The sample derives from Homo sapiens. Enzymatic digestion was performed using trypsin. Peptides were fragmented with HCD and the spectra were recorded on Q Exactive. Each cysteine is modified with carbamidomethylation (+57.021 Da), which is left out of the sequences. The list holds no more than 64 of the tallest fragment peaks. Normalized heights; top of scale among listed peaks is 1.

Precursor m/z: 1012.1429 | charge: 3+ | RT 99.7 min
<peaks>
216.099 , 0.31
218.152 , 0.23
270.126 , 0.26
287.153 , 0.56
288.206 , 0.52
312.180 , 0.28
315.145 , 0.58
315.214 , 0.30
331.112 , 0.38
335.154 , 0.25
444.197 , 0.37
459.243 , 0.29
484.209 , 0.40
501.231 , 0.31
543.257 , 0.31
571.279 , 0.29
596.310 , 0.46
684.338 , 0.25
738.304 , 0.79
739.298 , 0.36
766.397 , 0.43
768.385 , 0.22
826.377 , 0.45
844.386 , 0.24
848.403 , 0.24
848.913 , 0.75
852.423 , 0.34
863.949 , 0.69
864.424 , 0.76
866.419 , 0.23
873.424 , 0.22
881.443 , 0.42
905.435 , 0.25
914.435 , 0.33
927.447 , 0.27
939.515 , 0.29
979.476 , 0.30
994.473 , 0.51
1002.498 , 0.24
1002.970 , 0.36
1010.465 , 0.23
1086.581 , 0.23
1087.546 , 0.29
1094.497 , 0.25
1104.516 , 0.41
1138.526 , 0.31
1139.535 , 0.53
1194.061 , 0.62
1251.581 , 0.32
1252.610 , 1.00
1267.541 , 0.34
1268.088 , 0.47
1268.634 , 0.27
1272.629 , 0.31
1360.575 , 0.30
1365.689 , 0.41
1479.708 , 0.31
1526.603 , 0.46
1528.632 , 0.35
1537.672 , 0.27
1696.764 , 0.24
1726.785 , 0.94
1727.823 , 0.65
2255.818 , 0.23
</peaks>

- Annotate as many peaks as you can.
  y2 +HR = 312.180, y3 +F = 459.243, y4 +H = 596.310, y6 +AV = 766.397, y7 +D = 881.443, y8 +E = 1010.465, y9 +Q = 1138.526, y11 +LN = 1365.689, y15^2+ = 914.435, y21^2+ = 1194.061, b2 +QW = 315.145, b3 +W = 501.231, y7-17 = 864.424, y15-18^2+ = 905.435, a2 = 287.153

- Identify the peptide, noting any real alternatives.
  QWWFGGGCDLTPTYLNQEDAVHFHR (confidence 99%)

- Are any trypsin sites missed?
  No missed sites.

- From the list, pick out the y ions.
  y2, y3, y4, y6, y7, y8, y9, y11, y15 and y21.